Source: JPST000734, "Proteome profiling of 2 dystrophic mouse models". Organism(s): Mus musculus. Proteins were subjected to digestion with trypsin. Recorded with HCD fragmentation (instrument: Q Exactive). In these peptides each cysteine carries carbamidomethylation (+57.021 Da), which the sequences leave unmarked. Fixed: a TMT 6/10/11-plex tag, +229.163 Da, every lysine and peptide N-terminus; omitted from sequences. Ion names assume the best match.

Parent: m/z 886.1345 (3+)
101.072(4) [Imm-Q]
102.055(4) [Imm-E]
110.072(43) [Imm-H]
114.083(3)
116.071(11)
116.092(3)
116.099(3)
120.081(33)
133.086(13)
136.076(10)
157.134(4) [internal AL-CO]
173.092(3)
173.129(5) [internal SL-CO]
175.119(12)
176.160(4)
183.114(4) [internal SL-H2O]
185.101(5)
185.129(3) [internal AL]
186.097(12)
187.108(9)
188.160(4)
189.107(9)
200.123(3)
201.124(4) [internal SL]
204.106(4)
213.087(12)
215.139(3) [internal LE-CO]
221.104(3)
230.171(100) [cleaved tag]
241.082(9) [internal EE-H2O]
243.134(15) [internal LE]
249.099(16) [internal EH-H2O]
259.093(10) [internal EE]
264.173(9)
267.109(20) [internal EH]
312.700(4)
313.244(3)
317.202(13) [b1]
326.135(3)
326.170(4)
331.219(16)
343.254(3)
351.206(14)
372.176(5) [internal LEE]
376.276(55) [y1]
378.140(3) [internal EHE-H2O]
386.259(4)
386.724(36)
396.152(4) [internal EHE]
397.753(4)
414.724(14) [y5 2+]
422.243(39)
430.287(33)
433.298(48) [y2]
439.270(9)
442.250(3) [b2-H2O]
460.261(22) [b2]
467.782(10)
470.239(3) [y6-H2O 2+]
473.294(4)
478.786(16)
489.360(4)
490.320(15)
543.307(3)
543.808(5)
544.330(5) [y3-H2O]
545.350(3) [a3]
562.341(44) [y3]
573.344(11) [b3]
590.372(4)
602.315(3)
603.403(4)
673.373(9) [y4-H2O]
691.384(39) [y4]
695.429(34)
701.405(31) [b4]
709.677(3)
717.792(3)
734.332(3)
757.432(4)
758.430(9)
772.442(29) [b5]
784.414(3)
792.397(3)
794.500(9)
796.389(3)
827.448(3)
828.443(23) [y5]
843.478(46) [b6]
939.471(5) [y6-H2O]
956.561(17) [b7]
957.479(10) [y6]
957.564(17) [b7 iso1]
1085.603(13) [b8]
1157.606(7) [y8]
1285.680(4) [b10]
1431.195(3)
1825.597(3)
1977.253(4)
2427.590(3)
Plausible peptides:
#1 SE(+14.02)LQAALEEAE(+14.02)ASLEHEEGK	85%
#2 SE(+14.02)LQAALEE(+14.02)AEASLEHEEGK	5%
Localization is not certain.
PTMs: methylation on E2 and methylation on E11
Calculated monoisotopic mass: 2655.3645 Da
Mass error: +6.5 ppm
Explained intensity: 59%
Measured neutral mass: 2655.382 Da
Order taken from the database: E9-A10, E11-A12, S13-L14